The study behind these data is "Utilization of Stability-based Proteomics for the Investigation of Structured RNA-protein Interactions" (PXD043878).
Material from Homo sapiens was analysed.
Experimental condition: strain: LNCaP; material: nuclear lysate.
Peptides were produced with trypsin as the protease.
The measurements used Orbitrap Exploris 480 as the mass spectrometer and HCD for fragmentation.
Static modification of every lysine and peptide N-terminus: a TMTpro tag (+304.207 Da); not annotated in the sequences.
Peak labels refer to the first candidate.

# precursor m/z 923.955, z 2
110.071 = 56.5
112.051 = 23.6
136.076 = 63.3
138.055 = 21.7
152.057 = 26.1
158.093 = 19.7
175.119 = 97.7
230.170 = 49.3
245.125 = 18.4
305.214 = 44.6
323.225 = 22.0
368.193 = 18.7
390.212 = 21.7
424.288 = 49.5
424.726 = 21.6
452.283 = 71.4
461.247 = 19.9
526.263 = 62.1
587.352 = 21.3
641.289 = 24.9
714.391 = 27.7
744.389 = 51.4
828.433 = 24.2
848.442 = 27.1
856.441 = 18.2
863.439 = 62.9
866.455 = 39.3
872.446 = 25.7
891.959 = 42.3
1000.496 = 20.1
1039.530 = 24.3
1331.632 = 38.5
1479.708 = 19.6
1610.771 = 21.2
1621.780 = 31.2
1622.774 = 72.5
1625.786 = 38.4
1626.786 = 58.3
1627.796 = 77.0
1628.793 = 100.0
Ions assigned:
y1 +R: 175.119
y4 +GAS: 390.212
y5 +A: 461.247
y8 +GPV: 714.391
y9 +N: 828.433
b1 +F: 452.283
b3 +YE: 744.389
b4 +Q: 872.446
y1-NH3: 158.093
y2-NH3: 245.125
y11-CH4SO: 1039.530
y13-CH4SO: 1331.632
a1: 424.288
a2: 587.352
p-CH4SO++: 891.959
NGPV internal: 368.193
immonium Y: 136.076
cleaved tag: 305.214
Candidate sequences:
  FYEQM[Oxidation]NGPVAGASR	0.99
Elemental formula: C74[13C]7H124N20[15N]2O25S; Theoretical neutral mass: 1845.9004 Da; Share of listed intensity explained: 43%; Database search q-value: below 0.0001; Source protein: Elongation factor 1-delta (EEF1D, P29692); Residues: 25-38; Species: Homo sapiens; Order taken from the database: Y2-E3, G7-V9, G11-S13